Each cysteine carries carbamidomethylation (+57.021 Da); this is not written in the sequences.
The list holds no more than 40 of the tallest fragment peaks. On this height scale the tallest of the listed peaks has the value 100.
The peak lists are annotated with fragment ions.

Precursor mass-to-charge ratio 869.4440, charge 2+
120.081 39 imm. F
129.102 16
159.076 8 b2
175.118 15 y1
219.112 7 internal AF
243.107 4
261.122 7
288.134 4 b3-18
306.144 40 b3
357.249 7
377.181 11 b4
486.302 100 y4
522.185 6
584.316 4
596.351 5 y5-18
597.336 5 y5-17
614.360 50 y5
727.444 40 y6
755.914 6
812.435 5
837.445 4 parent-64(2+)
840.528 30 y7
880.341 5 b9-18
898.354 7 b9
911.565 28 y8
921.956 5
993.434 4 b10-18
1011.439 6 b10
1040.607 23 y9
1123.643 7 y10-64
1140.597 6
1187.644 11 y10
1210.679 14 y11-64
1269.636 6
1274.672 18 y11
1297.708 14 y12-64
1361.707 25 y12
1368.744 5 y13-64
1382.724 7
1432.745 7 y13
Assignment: SAFASSM(+15.99)EALLQPTIR (prob. 99%)
Chemical formula: C75H124N20O25S | Theoretical neutral mass: 1736.8767 Da | Bonds covered: 12 of 15 | Observed mass: 1736.873 Da | Residues whose order the peaks leave open: S1-A2, P13-I15
Probably mixed in: DLKLENTLLDGSPAPR [z=2] - 584.32 [y6] | 1140.60 [y11] | 1269.64 [y12] | 1382.72 [y13]

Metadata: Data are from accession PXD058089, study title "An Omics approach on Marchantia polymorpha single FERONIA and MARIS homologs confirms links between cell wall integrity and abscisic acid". Taxon: Marchantia polymorpha. Sample conditions: run type: fraction series; material: thallus with rhizoids; pooled conditions: Tak-1, Tak-2, Mpfer-1, Mpmri-1; extract: strong cation exchange fractionation; fraction: SCX fraction 7. The digest was prepared with trypsin. Instrument: Q Exactive Plus; fragmentation: HCD.